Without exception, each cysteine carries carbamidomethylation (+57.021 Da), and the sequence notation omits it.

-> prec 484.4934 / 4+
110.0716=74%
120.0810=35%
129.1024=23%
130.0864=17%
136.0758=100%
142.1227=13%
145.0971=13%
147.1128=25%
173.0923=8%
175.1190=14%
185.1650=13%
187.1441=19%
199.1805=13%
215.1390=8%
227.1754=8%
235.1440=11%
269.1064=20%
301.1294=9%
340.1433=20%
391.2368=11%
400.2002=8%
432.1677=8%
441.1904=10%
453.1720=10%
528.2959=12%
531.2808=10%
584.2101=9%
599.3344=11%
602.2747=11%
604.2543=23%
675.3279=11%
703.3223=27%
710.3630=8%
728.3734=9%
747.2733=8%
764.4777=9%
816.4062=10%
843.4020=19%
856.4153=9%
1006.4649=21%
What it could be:
#1 ITAMHYVIYDEAHMLK [0.99]
Molecular formula: C88H135N21O24S2; Theoretical neutral mass: 1933.9430 Da; Error: +0.8 ppm; Matched intensity: 68%; Bonds covered: 9 of 15; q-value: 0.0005; Measured neutral mass: 1933.944 Da; Order taken from the database: I1-T2, A3-V7, M14-L15
Fragment matches: 110.0716 = immonium H, 129.1024 = y1-H2O, 130.0864 = y1-NH3, 136.0758 = immonium Y, 145.0971 = int(TA-CO), 147.1128 = y1, 173.0923 = int(TA), 187.1441 = a2, 215.1390 = b2, 269.1064 = int(MH), 301.1294 = int(HY), 340.1433 = int(AMH), 391.2368 = y3, 400.2002 = int(HYV), 432.1677 = int(MHY), 441.1904 = int(TAMH), 453.1720 = int(DEAH), 528.2959 = y4, 599.3344 = y5, 710.3630 = y6-H2O, 728.3734 = y6, 816.4062 = b7, 843.4020 = y7, 1006.4649 = y8

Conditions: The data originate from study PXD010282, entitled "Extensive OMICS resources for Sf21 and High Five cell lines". The study's record names Spodoptera frugiperda and Trichoplusia ni. Experimental condition: strain: Sf21; material: cells; extract: tryptic peptides, high pH reversed-phase prefractionated; method: MaxQuant Andromeda peak list, HCD FTMS. enzyme=trypsin. Peaks come from MaxQuant's processed lists, in which most multiply charged fragments are given as 1+.